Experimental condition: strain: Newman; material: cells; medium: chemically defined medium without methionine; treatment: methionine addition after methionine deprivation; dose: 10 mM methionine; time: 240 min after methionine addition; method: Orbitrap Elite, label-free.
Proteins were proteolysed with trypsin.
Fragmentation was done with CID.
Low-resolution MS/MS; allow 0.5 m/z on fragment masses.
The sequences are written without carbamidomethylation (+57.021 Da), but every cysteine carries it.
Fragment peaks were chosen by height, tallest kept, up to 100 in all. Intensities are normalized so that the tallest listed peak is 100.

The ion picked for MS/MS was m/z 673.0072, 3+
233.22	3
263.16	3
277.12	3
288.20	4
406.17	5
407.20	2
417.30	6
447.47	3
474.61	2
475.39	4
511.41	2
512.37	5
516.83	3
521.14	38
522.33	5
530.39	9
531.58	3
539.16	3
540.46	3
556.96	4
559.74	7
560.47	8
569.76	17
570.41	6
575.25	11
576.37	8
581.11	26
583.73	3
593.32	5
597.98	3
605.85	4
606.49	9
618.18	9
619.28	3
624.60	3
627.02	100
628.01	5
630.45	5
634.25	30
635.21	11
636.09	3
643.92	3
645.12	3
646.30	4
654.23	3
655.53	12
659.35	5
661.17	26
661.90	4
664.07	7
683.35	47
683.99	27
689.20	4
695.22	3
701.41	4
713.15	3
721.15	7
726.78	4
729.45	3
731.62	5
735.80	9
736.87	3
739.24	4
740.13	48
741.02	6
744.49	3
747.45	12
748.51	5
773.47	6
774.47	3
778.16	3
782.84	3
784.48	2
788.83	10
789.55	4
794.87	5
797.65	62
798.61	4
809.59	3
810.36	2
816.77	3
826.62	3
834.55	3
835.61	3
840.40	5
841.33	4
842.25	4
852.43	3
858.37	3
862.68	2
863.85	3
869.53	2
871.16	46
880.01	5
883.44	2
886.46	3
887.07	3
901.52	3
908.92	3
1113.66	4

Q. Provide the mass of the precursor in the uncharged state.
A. 2016.000 Da, obtained as 3 × (m/z − 1.00728).

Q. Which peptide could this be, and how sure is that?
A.
- EFFDLLNDHLNEIEIR	0.99

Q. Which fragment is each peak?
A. 627.02 [y10++] | 797.65 [y13++] | 740.13 [y12++] | 683.35 [y11++] | 871.16 [y14++] | 521.14 [b4-H2O+] | 634.25 [b5-H2O+] | 581.11 [y14+++] | 569.76 [y9++] | 747.45 [b6-H2O+] | 635.21 [b5-H2O+ iso1] | 788.83 [y13-H2O++ or y13-NH3++] | 530.39 [y4+] | 735.80 [b12-NH3++ or b12-H2O++] | 618.18 [y10-H2O++ or y10-NH3++] | 417.30 [y3+] | 773.47 [y6+] | 748.51 [b6-H2O+ iso1] | 659.35 [y5+] | 522.33 [b4-H2O+ iso1] | 288.20 [y2+] | 774.47 [y6+ iso1] | 531.58 [y4+ iso1] | 886.46 [y7+] | 277.12 [b2+] | 539.16 [b4+]

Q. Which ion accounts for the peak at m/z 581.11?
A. m/z 581.11 is identified as y14+++, representing the last 14 residues (FDLLNDHLNEIEIR), charge 3+.

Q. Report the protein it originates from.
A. Uncharacterized protein (NWMN_0024, A0A0H3K660), residues 373 to 388.

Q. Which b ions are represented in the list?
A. b2 and b4.

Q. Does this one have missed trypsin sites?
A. Missed cleavages: none.